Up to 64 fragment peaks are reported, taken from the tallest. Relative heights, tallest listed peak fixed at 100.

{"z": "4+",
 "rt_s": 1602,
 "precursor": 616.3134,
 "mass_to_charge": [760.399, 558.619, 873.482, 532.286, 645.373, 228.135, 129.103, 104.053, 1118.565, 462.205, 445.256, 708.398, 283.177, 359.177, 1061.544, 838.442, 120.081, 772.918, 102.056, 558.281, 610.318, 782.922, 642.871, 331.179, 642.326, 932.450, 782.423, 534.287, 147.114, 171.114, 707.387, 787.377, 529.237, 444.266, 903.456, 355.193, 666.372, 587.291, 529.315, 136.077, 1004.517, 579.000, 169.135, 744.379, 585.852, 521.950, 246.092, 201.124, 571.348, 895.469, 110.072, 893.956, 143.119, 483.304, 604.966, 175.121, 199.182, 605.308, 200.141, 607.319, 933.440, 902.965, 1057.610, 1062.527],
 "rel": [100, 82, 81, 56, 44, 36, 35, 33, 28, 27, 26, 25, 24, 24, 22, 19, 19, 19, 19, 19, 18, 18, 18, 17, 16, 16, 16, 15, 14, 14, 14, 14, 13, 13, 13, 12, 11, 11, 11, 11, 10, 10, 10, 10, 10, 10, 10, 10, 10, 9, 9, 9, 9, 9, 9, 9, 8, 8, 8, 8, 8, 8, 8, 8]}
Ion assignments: 147.114: y1, 444.266: y7^2, 1057.610: y9, 529.315: y9^2, 585.852: y10^2, 642.871: y11^2, 708.398: y12^2, 772.918: y13^2, 838.442: y14^2, 902.965: y15^2, 462.205: b4, 787.377: b7, 129.103: y1-H2O, 893.956: y15-H2O^2, 102.056: imm(E), 104.053: imm(M)
Putative peptide: M(+15.99)TNVPVEMEMNLLGNDRQKVK
Certainty: probable
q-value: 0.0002; From protein: Uncharacterized protein (DEACI_2526, A0A8S0XC10); Position in protein: 95-115; Protein's organism: Acididesulfobacillus acetoxydans; Measured neutral mass: 2461.224 Da; Residues the ladder does not order: M1-V4, P5-V6, L13-G14, N15-V20

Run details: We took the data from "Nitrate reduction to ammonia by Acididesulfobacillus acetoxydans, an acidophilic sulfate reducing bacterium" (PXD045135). Material from Acididesulfobacillus acetoxydans was analysed. Sample details: strain: DSM 29876; material: cells; medium: anoxic basal medium with glycerol and yeast extract; time: mid-exponential phase; treatment: sulfate as electron acceptor (20 mM sulfate). Proteins were proteolysed with trypsin. MS instrument: Orbitrap Exploris 480 | fragmentation: HCD.